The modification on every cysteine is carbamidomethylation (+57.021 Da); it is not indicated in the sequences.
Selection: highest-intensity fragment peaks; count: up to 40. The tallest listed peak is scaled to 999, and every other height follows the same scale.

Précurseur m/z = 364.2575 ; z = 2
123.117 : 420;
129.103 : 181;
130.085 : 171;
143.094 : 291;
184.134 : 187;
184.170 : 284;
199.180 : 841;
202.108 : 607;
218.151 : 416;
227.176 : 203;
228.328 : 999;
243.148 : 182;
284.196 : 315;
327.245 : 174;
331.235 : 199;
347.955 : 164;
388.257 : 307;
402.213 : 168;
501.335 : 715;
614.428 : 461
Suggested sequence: ILLGLAK
Est. probability: 98%
Modified residues: none
Formula: C35H66N8O8
Precursor error: +0.1 ppm
Share of listed intensity explained: 52%
Order not fixed by the main ion series: A6-K7
Annotation: 129.103 y(1)-18; 130.085 y(1)-17; 199.180 a(2); 218.151 y(2); 227.176 b(2); 284.196 internal-LLG; 331.235 y(3); 388.257 y(4); 501.335 y(5); 614.428 y(6)

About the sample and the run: Species sampled: Kingella kingae PYKK081. Proteomic identification of proteins in purified type IV pili from wild-type Kingella kingae strain KK03, used to find the minor pilins that make up the pilus. A single pilus preparation was analysed; the rest of the study used genetics, adherence, motility and transformation assays. Sample conditions: strain: KK03; genotype: wild type; material: purified type IV pili; medium: chocolate agar. Proteins were proteolysed with trypsin. Tandem mass spectra were obtained on Orbitrap Exploris 480.